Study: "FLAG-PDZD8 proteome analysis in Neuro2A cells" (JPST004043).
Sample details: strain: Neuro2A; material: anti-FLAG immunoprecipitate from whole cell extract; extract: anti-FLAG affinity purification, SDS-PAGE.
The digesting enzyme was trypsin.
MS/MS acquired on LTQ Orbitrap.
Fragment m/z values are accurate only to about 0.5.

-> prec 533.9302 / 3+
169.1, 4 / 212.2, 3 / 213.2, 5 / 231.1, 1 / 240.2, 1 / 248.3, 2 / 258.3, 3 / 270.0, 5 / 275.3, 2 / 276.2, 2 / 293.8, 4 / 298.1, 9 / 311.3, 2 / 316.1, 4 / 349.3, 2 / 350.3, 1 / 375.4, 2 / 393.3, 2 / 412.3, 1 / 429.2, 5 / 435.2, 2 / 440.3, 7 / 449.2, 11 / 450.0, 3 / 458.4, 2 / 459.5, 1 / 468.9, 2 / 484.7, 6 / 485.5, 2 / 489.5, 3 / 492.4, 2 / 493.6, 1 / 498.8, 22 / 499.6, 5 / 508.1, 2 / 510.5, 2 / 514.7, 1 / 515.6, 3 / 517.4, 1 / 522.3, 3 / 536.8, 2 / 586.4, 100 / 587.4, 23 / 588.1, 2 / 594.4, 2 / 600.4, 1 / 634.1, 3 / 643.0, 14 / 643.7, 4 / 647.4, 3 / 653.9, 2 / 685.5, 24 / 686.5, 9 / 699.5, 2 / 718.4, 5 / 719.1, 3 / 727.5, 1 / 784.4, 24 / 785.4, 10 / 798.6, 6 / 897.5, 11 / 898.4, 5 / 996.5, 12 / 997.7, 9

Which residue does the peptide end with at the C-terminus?
Lysine, written K.

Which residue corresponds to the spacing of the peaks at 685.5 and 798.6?
The gap comes to 113.1. The residue that fits is leucine or isoleucine (L/I), residue mass 113.1.

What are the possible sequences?
  EGEPDHHIVPNVEK (0.99)

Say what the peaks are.
169.1 b2-H2O, 258.3 y2-H2O, 276.2 y2, 293.8 y5++, 298.1 b3-H2O, 316.1 b3, 449.2 b8-H2O++, 458.4 b8++, 489.5 y4, 498.8 b9-H2O++, 508.1 b9++, 586.4 y5, 587.4 y5 isotope, 643.0 y11++, 685.5 y6, 686.5 y6 isotope, 784.4 b7-H2O, 785.4 b7-H2O isotope, 798.6 y7, 897.5 b8-H2O, 898.4 b8-H2O isotope, 996.5 b9-H2O, 997.7 b9-H2O isotope

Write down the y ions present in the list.
y2, y4, y5, y6, y7 and y11.